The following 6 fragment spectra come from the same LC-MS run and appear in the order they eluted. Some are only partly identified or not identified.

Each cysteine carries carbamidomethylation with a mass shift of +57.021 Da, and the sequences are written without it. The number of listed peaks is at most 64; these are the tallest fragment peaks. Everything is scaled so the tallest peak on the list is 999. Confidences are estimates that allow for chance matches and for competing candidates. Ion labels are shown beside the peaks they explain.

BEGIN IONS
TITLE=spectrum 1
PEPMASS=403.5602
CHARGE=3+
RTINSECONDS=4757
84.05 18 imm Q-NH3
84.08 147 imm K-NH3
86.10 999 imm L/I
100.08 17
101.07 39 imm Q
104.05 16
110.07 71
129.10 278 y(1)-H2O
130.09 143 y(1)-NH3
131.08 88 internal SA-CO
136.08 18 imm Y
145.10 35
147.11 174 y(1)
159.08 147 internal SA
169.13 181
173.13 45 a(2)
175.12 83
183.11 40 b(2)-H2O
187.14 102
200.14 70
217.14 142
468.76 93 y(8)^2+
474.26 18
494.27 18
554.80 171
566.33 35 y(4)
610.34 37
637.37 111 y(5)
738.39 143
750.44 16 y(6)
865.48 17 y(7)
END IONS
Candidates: {"LSAADLAYKQK via the M+1 peak": "near certain"}
Order taken from the database: L1-A3, Y8-Q10

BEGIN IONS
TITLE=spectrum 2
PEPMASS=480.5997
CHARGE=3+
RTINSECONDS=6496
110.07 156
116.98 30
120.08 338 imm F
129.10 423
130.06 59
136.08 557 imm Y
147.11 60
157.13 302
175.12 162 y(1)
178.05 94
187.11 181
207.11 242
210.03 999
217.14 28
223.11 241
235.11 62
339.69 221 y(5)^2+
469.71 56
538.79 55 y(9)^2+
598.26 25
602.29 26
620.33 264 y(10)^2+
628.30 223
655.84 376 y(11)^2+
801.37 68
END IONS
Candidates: {"KAYVLADFAERR via the M+1 peak": "very likely"}
Order taken from the database: V4-D7, F8-R11

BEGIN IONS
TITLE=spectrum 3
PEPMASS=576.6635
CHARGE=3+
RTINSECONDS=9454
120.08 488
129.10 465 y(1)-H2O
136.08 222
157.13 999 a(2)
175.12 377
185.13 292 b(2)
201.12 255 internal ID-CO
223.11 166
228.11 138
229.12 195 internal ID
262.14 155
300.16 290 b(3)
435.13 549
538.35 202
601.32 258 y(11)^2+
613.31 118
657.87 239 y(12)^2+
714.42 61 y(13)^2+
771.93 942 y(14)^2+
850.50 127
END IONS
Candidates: {"AIDIIGGLREGLDKEK via the M+1 peak": "very likely"}
Order taken from the database: A1-I2, G6-K16

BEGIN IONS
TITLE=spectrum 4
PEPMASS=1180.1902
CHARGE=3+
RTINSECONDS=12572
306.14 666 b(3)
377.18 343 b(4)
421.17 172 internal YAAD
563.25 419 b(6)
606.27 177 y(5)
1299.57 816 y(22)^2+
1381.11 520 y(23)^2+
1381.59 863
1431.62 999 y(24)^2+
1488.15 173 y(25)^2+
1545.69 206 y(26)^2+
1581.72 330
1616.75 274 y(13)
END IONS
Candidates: {"AAYAADITYGTNNEFGFDYLRDNMAFSQDEK via the M+1 peak": "very likely"}
Order taken from the database: A1-Y3, G10-D18, Y19-F26, S27-K31

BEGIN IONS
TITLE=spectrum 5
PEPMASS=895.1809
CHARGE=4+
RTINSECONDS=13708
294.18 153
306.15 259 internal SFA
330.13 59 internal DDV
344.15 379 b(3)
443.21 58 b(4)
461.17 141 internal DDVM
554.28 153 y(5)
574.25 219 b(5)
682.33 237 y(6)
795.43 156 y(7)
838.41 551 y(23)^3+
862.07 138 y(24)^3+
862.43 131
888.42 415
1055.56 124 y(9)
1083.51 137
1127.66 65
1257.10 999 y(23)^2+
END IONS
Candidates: {"IDDVMISFAAP[Oxidation]GGSVGPHFDNYDVFLLQGHGQR via the M+2 peak": "toss-up", "IDDVM[Oxidation]ISFAAPGGSVGPHFDNYDVFLLQGHGQR via the M+2 peak": "long shot", "IDDVMISFAAPGGSVGPH[Oxidation]FDNYDVFLLQGHGQR via the M+2 peak": "long shot"}
These differ only in where the modification sits.

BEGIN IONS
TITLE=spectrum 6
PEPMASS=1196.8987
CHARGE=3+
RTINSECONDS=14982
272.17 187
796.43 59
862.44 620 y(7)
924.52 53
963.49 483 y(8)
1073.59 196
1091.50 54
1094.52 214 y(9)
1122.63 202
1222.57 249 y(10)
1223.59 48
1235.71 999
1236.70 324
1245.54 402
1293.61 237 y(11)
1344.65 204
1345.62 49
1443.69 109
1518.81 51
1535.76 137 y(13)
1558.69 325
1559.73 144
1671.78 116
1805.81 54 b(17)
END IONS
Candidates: {"ISAEYAGRNNAEDDDLAFVELAQMTPQDLFSR via the M+2 peak": "toss-up"}

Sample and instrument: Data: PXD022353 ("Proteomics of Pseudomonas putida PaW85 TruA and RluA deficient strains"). Sample species: Pseudomonas putida KT2440. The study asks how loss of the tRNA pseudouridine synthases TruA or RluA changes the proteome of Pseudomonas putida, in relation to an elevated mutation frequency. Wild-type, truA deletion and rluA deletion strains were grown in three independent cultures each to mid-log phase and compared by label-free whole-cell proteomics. Conditions of this sample: strain: PaW85 (KT2440 isogenic); material: whole cells; genotype: rluA deletion; medium: M9 glucose + casamino acids; time: mid-log phase. Digestion enzyme: trypsin. Tandem mass spectra were obtained on LTQ Orbitrap XL.